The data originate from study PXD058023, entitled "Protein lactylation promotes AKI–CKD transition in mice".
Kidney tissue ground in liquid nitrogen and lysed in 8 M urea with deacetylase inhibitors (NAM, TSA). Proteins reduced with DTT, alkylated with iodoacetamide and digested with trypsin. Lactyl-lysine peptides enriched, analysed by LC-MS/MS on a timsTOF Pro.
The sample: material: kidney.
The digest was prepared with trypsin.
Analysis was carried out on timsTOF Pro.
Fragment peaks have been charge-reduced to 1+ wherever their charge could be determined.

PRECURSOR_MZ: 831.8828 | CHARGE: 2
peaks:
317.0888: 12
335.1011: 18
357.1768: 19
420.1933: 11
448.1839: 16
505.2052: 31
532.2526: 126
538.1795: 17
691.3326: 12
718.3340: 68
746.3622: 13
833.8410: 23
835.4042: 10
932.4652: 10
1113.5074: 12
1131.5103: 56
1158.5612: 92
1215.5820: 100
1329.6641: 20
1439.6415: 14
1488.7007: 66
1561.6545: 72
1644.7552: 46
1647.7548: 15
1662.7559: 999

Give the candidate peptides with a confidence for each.
SSC[Carbamidomethyl]LGPEK[hydroxyisobutyryl]WPGAC[Carbamidomethyl]K (fairly high, 90%)

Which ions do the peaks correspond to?
532.2526 [y5]; 718.3340 [y6]; 932.4652 [y7]; 1158.5612 [y9]; 1215.5820 [y10]; 1488.7007 [y12]; 335.1011 [b3]; 448.1839 [b4]; 505.2052 [b5]; 1131.5103 [b9]; 317.0888 [b3-H2O]; 1113.5074 [b9-H2O]; 420.1933 [a4]; 1662.7559 [p]